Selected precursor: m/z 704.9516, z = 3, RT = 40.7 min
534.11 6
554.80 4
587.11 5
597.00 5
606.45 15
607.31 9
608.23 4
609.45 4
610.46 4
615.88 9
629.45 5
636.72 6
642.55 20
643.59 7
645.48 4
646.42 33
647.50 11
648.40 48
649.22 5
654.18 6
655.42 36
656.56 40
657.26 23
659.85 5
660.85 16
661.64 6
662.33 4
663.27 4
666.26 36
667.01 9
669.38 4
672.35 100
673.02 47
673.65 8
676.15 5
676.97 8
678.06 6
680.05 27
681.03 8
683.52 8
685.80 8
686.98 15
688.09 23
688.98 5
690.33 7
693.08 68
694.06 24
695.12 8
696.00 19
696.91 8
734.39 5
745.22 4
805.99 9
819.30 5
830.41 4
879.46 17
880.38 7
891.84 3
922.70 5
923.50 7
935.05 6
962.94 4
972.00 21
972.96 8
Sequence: GLGQM[Oxidation]TTNADTDGDS[Phospho]YKDK [favoured, 65%] / GLGQM[Oxidation]TTNADT[Phospho]DGDSYKDK [outside chance, 20%] / anything else [outside chance, 15%]
The fragments leave the site open.
Precursor neutral mass: 2111.833 Da
Peak identities for the leading candidate:
534.11 6 (unassigned)
554.80 4 (unassigned)
587.11 5 (unassigned)
597.00 5 (unassigned)
606.45 15 (unassigned)
607.31 9 (unassigned)
608.23 4 (unassigned)
609.45 4 (unassigned)
610.46 4 (unassigned)
615.88 9 (unassigned)
629.45 5 (unassigned)
636.72 6 (unassigned)
642.55 20 (unassigned)
643.59 7 (unassigned)
645.48 4 (unassigned)
646.42 33 (unassigned)
647.50 11 (unassigned)
648.40 48 (unassigned)
649.22 5 (unassigned)
654.18 6 (unassigned)
655.42 36 (unassigned)
656.56 40 (unassigned)
657.26 23 (unassigned)
659.85 5 (unassigned)
660.85 16 (unassigned)
661.64 6 (unassigned)
662.33 4 (unassigned)
663.27 4 (unassigned)
666.26 36 (unassigned)
667.01 9 (unassigned)
669.38 4 (unassigned)
672.35 100 (precursor-H3PO4+++)
673.02 47 (unassigned)
673.65 8 (unassigned)
676.15 5 (unassigned)
676.97 8 (unassigned)
678.06 6 (unassigned)
680.05 27 (unassigned)
681.03 8 (unassigned)
683.52 8 (unassigned)
685.80 8 (unassigned)
686.98 15 (unassigned)
688.09 23 (unassigned)
688.98 5 (unassigned)
690.33 7 (unassigned)
693.08 68 (unassigned)
694.06 24 (unassigned)
695.12 8 (unassigned)
696.00 19 (unassigned)
696.91 8 (unassigned)
734.39 5 (unassigned)
745.22 4 (unassigned)
805.99 9 (y14++)
819.30 5 (b8+)
830.41 4 (unassigned)
879.46 17 (y15++)
880.38 7 (unassigned)
891.84 3 (unassigned)
922.70 5 (unassigned)
923.50 7 (unassigned)
935.05 6 (unassigned)
962.94 4 (unassigned)
972.00 21 (y17++)
972.96 8 (unassigned)

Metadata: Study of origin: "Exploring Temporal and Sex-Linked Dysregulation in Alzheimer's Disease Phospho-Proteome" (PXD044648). The origin of the sample is Mus musculus. Experimental condition: material: hippocampus; time: 9 months of age; extract: TiO2-enriched phosphopeptides. The protease here was trypsin. Mass spectrometer LTQ Orbitrap Elite, fragmentation CID. Low-resolution MS/MS; allow 0.5 m/z on fragment masses.